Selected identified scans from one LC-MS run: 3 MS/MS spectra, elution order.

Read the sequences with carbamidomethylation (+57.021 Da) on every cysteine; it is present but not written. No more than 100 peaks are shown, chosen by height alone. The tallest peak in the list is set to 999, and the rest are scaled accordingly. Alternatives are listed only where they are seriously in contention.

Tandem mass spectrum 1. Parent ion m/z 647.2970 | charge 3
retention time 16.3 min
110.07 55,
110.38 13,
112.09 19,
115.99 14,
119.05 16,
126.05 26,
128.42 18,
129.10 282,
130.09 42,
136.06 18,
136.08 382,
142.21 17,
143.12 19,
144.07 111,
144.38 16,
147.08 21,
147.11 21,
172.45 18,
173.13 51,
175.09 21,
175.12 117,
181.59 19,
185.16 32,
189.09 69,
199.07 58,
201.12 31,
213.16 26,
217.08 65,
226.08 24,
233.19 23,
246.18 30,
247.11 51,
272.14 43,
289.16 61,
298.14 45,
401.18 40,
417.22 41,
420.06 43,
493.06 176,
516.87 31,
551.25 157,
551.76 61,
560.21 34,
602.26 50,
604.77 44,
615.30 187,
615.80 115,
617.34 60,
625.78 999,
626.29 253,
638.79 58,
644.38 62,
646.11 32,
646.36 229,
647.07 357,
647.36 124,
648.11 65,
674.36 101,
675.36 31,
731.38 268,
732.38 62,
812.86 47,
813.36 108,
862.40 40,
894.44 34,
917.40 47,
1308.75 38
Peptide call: DTVNDRTDEYGGSLQNR (99%)
PTMs: none
Formula: C77H122N26O33
Protein: 12-oxophytodienoate reductase 1 (OPR1, Q8LAH7)
Peak labels: 136.08 [imm Y], 731.38 [y7], 175.12 [y1], 674.36 [y6], 189.09 [a2], 217.08 [b2], 732.38 [y7 isotope], 289.16 [y2], 617.34 [y5], 199.07 [b2-H2O], 917.40 [b8], 812.86 [y14(2+)], 298.14 [b3-H2O], 272.14 [y2-NH3], 417.22 [y3], 862.40 [y15(2+)], 894.44 [y8], 675.36 [y6 isotope], 112.09 [imm R-NH3]

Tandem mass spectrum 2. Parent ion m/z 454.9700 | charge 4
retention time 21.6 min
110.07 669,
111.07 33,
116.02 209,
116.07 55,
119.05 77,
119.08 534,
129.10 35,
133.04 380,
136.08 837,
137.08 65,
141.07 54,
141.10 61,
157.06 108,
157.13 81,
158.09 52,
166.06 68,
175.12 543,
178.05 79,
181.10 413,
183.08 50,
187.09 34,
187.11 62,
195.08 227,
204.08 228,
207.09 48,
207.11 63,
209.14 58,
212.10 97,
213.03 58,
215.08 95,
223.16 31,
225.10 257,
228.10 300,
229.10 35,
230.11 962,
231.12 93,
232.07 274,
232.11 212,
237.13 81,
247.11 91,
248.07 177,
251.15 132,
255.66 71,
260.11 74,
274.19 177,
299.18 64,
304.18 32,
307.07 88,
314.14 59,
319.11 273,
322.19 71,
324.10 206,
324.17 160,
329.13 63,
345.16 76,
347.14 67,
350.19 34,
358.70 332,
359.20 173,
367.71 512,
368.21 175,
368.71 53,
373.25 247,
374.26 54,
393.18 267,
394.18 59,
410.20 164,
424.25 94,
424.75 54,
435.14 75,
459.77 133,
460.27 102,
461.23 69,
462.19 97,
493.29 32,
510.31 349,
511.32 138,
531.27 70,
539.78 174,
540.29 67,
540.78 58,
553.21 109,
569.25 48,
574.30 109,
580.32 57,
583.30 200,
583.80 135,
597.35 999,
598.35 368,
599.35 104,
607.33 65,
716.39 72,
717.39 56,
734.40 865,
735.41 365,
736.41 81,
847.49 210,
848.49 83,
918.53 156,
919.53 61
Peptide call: TQYCVSCAIHSHVVR (99%)
PTMs: only the fixed ones
Formula: C76H121N25O23S2
Peak labels: 597.35 [y5], 230.11 [b2], 734.40 [y6], 136.08 [imm Y], 110.07 [imm H], 175.12 [y1], 367.71 [y6(2+)], 133.04 [imm C(cam)], 598.35 [y5 isotope], 735.41 [y6 isotope], 510.31 [y4], 358.70 [y6-H2O(2+)], 232.07 [int CA], 319.11 [int SCA], 393.18 [b3], 225.10 [int HS], 373.25 [y3], 204.08 [int CA-CO], 232.11 [int CV-CO], 847.49 [y7], 324.10 [int YC], 583.30 [y10(2+)], 248.07 [int SC], 274.19 [y2], 368.21 [y6(2+) isotope], 539.78 [y9(2+)], 359.20 [y6-H2O(2+) isotope], 324.17 [int SHV], 918.53 [y8], 511.32 [y4 isotope], 583.80 [y10(2+) isotope], 459.77 [y8(2+)], 251.15 [int IH], 574.30 [y10-H2O(2+)], 553.21 [b4], 599.35 [y5 2nd isotope], 460.27 [y8(2+) isotope], 212.10 [b2-H2O], 424.25 [y7(2+)], 231.12 [b2 isotope], 237.13 [int HV], 736.41 [y6 2nd isotope], 345.16 [int CAI], 260.11 [int CV], 716.39 [y6-H2O], 255.66 [y4(2+)], 322.19 [int AIH], 531.27 [y9-NH3(2+)], 461.23 [int HSHV], 540.29 [y9(2+) isotope], 347.14 [int CVS], 137.08 [imm Y isotope], 299.18 [y5(2+)], 329.13 [int CVS-H2O], 187.11 [int VS], 394.18 [b3 isotope], 209.14 [int HV-CO], 540.78 [y9(2+) 2nd isotope], 580.32 [y5-NH3], 717.39 [y6-NH3], 424.75 [y7(2+) isotope], 374.26 [y3 isotope], 368.71 [y6(2+) 2nd isotope], 158.09 [y1-NH3], 207.09 [int HS-H2O], 111.07 [imm H isotope], 493.29 [y4-NH3], 223.16 [int IH-CO]

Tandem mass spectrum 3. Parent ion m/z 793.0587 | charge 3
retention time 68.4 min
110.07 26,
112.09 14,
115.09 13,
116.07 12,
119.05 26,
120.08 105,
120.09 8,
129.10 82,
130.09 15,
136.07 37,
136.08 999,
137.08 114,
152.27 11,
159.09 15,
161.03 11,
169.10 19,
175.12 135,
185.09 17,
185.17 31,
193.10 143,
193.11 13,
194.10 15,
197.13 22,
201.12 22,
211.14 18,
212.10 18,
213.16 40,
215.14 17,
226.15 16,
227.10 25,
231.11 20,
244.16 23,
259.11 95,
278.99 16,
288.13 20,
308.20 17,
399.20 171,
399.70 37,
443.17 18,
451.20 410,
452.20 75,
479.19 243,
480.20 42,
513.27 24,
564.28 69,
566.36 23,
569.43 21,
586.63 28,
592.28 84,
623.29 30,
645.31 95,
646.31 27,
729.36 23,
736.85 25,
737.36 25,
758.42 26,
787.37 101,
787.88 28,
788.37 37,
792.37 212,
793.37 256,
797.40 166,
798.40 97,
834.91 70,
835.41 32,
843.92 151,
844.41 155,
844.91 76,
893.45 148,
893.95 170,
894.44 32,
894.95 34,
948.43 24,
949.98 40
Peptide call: (pyro)-QFGYIVLTTSAGIMDHEEARR (90%)
PTMs: cyclisation to pyroglutamate on the N-terminus
Formula: C104H161N29O33S
Protein: Small ribosomal subunit protein uS8z/uS8w (RPS15AA, P42798)
Peak labels: 136.08 [imm Y], 451.20 [a4], 479.19 [b4], 399.20 [y6(2+)], 893.95 [y16(2+) isotope], 797.40 [y6], 844.41 [y15(2+) isotope], 843.92 [y15(2+)], 893.45 [y16(2+)], 175.12 [y1], 137.08 [imm Y isotope], 120.08 [imm F], 787.37 [y14(2+)], 798.40 [y6 isotope], 259.11 [b2], 592.28 [b5], 844.91 [y15(2+) 2nd isotope], 452.20 [a4 isotope], 834.91 [y15-H2O(2+)], 564.28 [a5], 480.20 [b4 isotope], 213.16 [int IV], 949.98 [y17(2+)], 399.70 [y6(2+) isotope], 894.95 [y16(2+) 3rd isotope], 835.41 [y15-H2O(2+) isotope], 894.44 [y16(2+) 2nd isotope], 185.17 [int IV-CO], 787.88 [y14(2+) isotope], 110.07 [imm H], 736.85 [y13(2+)], 737.36 [y13(2+) isotope], 197.13 [int LT-H2O], 288.13 [a3], 231.11 [a2], 215.14 [int LT], 112.09 [imm R-NH3]

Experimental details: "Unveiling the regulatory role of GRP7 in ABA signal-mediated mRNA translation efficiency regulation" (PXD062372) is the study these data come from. Sampled organism(s): Arabidopsis thaliana. The study examines how abscisic acid signalling regulates mRNA translation efficiency in Arabidopsis through the RNA-binding proteins GRP7 and GRP8. In this proteomics part, FLAG-tagged ribosomal protein eL18 was immunoprecipitated from transgenic seedlings to identify ribosome-associated proteins, with wild-type Col-0 seedlings as the negative control. Sample details: material: seedlings, 3 days old; strain: Col-0; genotype: pACTIN2::FLAG-eL18y transgenic; extract: anti-FLAG immunoprecipitate; method: in-gel digest, nanoLC-MS/MS Q Exactive. Digestion was done with trypsin. Ion dissociation was performed by HCD.